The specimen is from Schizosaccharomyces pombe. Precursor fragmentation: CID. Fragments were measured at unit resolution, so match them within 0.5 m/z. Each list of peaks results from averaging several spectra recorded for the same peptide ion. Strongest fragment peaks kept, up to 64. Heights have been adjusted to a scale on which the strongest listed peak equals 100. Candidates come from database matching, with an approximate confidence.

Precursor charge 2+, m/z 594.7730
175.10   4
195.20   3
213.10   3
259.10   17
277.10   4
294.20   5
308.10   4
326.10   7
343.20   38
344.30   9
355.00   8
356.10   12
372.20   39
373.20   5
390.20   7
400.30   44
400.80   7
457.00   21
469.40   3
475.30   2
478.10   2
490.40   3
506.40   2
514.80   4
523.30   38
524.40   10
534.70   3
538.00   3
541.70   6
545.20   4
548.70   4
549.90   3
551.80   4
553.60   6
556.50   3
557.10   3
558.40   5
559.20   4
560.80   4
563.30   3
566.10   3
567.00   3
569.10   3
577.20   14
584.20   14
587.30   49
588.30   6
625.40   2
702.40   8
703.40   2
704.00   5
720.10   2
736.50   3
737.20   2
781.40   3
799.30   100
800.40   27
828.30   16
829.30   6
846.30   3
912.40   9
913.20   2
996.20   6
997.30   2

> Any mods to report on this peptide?
Yes, specifically oxidation on M2 and oxidation on M7.

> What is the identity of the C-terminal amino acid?
R, arginine.

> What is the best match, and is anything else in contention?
{"EM[Oxidation]LPDPM[Oxidation]PAR": "99%"}

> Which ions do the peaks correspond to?
175.10 [y1], 259.10 [b2-H2O], 277.10 [b2], 343.20 [y3], 372.20 [b3-H2O], 373.20 [b3-H2O isotope], 390.20 [b3], 400.30 [y7++], 457.00 [y8++], 584.20 [b5-H2O], 587.30 [y5], 588.30 [y5 isotope], 702.40 [y6], 703.40 [y6 isotope], 781.40 [y7-H2O], 799.30 [y7], 800.40 [y7 isotope], 828.30 [b7-H2O], 829.30 [b7-H2O isotope], 846.30 [b7], 912.40 [y8]

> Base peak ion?
m/z 799.30, ion y7, the last 7 residues (PDPMPAR), charge 1+.

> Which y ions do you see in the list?
y1, y3, y5, y6, y7 and y8.

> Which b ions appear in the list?
b2, b3 and b7.

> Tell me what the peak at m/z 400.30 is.
The m/z 400.30 peak is y7++, meaning the last 7 residues (PDPMPAR), charge 2+.